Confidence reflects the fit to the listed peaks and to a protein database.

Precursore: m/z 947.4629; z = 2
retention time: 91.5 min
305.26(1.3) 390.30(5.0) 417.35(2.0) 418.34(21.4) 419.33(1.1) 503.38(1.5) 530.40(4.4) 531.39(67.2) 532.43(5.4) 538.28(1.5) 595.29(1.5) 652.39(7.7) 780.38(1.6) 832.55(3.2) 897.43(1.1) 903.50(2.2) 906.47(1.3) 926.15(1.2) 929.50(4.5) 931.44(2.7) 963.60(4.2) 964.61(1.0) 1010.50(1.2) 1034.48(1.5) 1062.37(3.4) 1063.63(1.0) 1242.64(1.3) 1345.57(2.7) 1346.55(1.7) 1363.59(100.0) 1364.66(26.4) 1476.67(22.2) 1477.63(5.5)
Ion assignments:
538.28: y4
595.29: y5 +G
652.39: y6 +G
931.44: y8 +C[+47.9847]Q
1062.37: y9 +M
1363.59: y12 +PGF
1476.67: y13 +I
418.34: b1 +[+304.2071]-I
531.39: b2 +I
832.55: b5 +PGF
963.60: b6 +M
1242.64: b8 +C[+47.9847]Q
1345.57: y12-18
390.30: a1
503.38: a2
419.33: b1 iso1
532.43: b2 iso1
964.61: b6 iso1
1364.66: y12 iso1
1477.63: y13 iso1
Proposed peptides:
  [+304.2071]-IIPGFMC[+47.9847]QGGDFTR 90%
Mods: a TMTpro tag on the N-terminus and trioxidation on C7; Elemental formula: C76[13C]7H129N19[15N]2O25S2; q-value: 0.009; Precursor neutral mass: 1892.911 Da

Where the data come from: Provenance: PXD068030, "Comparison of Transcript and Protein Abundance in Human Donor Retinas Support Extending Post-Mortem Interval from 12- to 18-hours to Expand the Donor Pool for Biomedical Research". The biological source of the sample is Homo sapiens. Retina punches were lysed in SDS/TEAB by bead beating and sonication, then S-Trap trypsin digested and TMTpro 16-plex labelled. The mixture was split into 20 online high-pH fractions, then run on low-pH 140-min RP LC on an Orbitrap Eclipse with SPS-MS3. Experimental condition: material: retina (macular punch inferior to fovea); mixed in multiplex: post-mortem interval 12 h and 18 h, 7 donors; fraction: high pH fraction 30% acetonitrile. The protease here was trypsin. Acquired on Orbitrap Eclipse with CID. Fragment m/z values are accurate only to about 0.5.